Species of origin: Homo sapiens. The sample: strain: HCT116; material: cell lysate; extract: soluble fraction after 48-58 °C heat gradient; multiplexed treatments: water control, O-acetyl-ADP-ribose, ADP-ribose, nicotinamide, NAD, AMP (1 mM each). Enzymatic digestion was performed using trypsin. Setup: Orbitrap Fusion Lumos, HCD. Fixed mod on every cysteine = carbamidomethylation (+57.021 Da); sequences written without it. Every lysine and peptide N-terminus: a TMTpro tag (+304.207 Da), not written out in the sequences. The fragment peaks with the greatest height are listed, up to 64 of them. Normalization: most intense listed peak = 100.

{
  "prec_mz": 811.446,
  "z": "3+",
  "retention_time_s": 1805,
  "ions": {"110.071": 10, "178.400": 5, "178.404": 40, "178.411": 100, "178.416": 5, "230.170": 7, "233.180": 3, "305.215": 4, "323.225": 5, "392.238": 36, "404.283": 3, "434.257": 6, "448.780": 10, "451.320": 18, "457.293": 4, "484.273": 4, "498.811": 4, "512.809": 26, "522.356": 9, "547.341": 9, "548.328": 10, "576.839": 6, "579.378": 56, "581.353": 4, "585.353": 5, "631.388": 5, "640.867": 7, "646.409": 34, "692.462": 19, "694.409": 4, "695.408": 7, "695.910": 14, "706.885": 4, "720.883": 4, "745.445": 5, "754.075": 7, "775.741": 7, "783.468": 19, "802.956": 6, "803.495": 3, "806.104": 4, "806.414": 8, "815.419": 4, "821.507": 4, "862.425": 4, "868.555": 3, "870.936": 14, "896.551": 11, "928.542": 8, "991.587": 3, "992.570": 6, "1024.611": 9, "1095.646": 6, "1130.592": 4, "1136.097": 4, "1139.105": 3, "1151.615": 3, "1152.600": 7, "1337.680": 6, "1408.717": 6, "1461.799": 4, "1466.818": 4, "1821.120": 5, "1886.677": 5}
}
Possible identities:
- EIVHIQAGQCGNQ[Deamidated]IGAK (confidence 50%)
- EIVHLQAGQCGNQ[Deamidated]IGAK (confidence 50%)
Peak assignments, assuming the first: 579.38 [y_3], 392.24 [b_4++], 646.41 [b_3], 512.81 [b_6++], 783.47 [b_4], 692.46 [y_4], 451.32 [y_1], 870.94 [b_13++], 896.55 [b_5], 110.07 [immonium H], 448.78 [b_5++], 548.33 [b_7++], 547.34 [b_2], 522.36 [y_2], 1024.61 [b_6], 806.41 [b_12++], 640.87 [b_9++], 1152.60 [y_8], 1337.68 [y_10], 576.84 [b_8++], 992.57 [y_7], 434.26 [b_1], 1095.65 [b_7], 1408.72 [y_11], 305.22 [whole tag], 720.88 [b_10++], 821.51 [y_5], 862.43 [b_13-NH3++], 868.56 [a_5]